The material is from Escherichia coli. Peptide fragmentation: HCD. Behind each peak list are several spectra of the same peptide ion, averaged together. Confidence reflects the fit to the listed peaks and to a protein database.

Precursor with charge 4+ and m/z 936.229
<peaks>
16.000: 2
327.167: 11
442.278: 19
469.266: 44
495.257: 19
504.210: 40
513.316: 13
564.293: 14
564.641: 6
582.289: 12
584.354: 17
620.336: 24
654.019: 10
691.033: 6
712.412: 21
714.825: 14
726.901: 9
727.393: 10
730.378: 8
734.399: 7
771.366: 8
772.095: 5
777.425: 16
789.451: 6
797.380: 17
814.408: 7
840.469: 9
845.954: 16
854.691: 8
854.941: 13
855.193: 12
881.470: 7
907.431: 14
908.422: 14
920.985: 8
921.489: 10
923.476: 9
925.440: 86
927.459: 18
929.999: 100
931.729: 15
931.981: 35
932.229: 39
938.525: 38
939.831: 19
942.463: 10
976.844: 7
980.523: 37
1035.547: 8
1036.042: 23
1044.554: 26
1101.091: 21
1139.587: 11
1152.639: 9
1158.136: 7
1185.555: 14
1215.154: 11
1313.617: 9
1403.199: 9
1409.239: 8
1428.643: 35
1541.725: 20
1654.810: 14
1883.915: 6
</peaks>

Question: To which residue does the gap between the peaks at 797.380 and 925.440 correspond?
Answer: That is a gap of 128.060, so it matches glutamine (Q) (residue mass 128.059).

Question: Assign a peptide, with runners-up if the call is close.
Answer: Q[Gln->pyro-Glu]SKPASSQQPYQDLLQTPAHTTAQSKPQQAAPVAR
Probability: 99%

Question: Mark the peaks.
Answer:
327.167 b3
442.278 y4
469.266 y9²⁺
495.257 b5
504.210 int PYQD
513.316 y5
582.289 b6
584.354 y6
620.336 y18³⁺
654.019 y19³⁺
712.412 y7
714.825 b13²⁺
726.901 y14²⁺
727.393 y14²⁺+i
730.378 int PYQDLL
734.399 y21³⁺
771.366 b14²⁺
772.095 y22³⁺
777.425 y15²⁺
797.380 b8
840.469 y8
845.954 y16²⁺
854.691 y32⁴⁺
854.941 y32⁴⁺+i
855.193 y32⁴⁺+2i
881.470 y17²⁺
907.431 b9-H2O
908.422 b9-H2O+i
921.489 y18-NH3²⁺
925.440 b9
929.999 y18²⁺
931.729 precursor-H2O⁴⁺
931.981 precursor-NH3⁴⁺
932.229 precursor-NH3⁴⁺+i
939.831 y26³⁺
942.463 b17²⁺
980.523 y19²⁺
1035.547 y20-H2O²⁺
1036.042 y20-NH3²⁺
1044.554 y20²⁺
1101.091 y21²⁺
1185.555 b11
1215.154 y23²⁺
1313.617 b12
1403.199 b26²⁺
1409.239 y26²⁺
1428.643 b13
1541.725 b14
1654.810 b15
1883.915 b17